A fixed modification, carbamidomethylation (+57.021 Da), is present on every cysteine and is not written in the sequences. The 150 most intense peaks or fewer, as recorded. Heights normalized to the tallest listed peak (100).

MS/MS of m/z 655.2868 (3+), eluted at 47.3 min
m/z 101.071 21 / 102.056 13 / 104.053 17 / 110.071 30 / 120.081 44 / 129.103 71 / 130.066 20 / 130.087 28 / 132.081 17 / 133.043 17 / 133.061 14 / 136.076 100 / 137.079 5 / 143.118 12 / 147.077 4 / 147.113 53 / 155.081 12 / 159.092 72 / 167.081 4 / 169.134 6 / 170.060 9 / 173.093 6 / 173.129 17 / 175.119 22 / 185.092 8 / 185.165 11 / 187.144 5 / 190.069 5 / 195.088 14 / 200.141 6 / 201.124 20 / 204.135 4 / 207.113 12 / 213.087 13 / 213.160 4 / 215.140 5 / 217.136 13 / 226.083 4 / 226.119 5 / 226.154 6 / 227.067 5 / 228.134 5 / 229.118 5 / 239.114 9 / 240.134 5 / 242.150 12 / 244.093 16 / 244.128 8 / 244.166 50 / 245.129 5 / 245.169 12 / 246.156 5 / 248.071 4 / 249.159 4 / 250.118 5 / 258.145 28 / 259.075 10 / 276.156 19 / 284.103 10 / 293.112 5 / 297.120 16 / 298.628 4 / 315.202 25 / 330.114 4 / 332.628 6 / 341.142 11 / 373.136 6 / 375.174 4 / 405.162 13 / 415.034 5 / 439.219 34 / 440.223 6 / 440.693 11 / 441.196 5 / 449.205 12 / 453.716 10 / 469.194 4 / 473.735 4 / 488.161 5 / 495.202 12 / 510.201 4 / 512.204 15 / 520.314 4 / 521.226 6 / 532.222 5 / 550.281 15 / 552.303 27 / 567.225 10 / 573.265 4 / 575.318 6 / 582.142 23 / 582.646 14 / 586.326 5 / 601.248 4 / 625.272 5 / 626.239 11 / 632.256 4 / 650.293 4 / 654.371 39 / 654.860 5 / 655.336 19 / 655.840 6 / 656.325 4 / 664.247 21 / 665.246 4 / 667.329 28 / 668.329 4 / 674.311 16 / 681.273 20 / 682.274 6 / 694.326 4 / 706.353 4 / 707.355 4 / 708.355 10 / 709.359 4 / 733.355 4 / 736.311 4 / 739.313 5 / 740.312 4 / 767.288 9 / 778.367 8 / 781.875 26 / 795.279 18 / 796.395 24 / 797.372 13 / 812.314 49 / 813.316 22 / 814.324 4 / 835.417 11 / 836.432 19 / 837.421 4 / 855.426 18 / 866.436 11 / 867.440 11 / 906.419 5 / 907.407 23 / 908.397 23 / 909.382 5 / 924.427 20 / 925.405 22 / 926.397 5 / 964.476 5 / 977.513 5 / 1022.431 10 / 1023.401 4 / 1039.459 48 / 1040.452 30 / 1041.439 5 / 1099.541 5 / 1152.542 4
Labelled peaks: 147.113 [y1 +K], 276.156 [y2 +E], 439.219 [y3 +Y], 552.303 [y4 +L], 667.329 [y5 +D], 924.427 [y7 +QE], 1039.459 [y8 +D], 1152.542 [y9 +I], 681.273 [b6], 341.142 [b6 2+], 812.314 [b7 +M], 925.405 [b8 +I], 909.382 [b15 2+], 129.103 [y1-H2O], 130.087 [y1-NH3], 258.145 [y2-H2O], 130.066 [y2-NH3 2+], 778.367 [y6-H2O], 906.419 [y7-H2O], 907.407 [y7-NH3], 453.716 [y7-H2O 2+], 284.103 [b2-NH3], 664.247 [b6-NH3], 332.628 [b6-NH3 2+], 795.279 [b7-NH3], 1023.401 [b9-NH3], 512.204 [b9-NH3 2+], 195.088 [int GH], 201.124 [int ID-CO], 229.118 [int ID], 244.093 [int DQ], 293.112 [int YE], 373.136 [int DQE], 488.161 [int DQED], 521.226 [int EDLY], 101.071 [immonium Q], 102.056 [immonium E], 104.053 [immonium M], 110.071 [immonium H], 136.076 [immonium Y], 159.092 [immonium W], 137.079 [immonium Y M+1], 440.223 [y3 M+1], 665.246 [b6-NH3 M+1], 668.329 [y5 M+1], 682.274 [b6 M+1], 813.316 [b7 M+1], 814.324 [b7 M+2]
Top hit: WNGHADMIDQEDLYEK 99%
Modifications: none | Theoretical neutral mass: 1962.8418 Da | Share of listed intensity explained: 49% | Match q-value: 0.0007 | From protein: Prenylcysteine oxidase 1 (PCYOX1, A0ABI7X930) | Position in protein: 534-549 | Taxon: Felis catus | Measured neutral mass: 1962.839 Da | Residues whose order the peaks leave open: W1-D6, Q10-E11

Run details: This sample is of Felis catus origin. AA amyloid fibrils were extracted post-mortem from the kidney of a domestic short hair cat that died of renal failure in a shelter with high AA amyloidosis prevalence. The fibril extract was analysed by cryo-EM for structure and by LC-MS/MS to identify the fibril protein (serum amyloid A). There is a single proteomics run and no comparison groups. Experimental condition: strain: domestic short hair; material: kidney; health: AA amyloidosis with renal failure; setting: animal shelter. Digest: trypsin. Data were collected with HCD fragmentation on Q Exactive.